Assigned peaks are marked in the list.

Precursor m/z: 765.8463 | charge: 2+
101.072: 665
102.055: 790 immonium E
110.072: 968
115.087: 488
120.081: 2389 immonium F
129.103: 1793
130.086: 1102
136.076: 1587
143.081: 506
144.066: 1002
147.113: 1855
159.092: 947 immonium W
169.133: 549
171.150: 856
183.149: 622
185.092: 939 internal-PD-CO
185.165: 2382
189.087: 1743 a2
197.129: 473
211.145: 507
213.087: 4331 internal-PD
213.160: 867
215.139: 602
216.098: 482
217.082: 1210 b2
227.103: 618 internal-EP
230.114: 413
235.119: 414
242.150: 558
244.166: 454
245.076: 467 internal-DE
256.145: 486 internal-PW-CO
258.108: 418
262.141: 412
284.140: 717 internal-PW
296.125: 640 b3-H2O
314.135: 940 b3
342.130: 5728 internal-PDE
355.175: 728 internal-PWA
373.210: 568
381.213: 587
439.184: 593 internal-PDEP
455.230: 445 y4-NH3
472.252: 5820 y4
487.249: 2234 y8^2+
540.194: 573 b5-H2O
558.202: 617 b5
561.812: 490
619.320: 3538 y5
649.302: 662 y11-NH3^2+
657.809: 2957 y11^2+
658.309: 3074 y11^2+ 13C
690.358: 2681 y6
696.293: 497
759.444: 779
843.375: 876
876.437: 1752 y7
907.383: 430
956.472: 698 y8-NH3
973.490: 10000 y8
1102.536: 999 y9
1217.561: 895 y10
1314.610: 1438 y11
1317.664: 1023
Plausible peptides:
- DTPDEPWAFPARE 99%
Modified residues: none
Molecular formula: C69H95N17O23
Intensity explained: 71%
Backbone bonds with an ion: 8 of 12
Source protein: Staphylococcal nuclease domain-containing protein 1 (SND1, Q7KZF4)
Observed mass: 1529.678 Da

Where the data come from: Species: Homo sapiens. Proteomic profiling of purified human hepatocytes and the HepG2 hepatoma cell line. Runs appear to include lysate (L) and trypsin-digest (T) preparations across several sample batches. Recorded for this sample: method: Q Exactive, LC-MS/MS. Tandem mass spectra were obtained by HCD.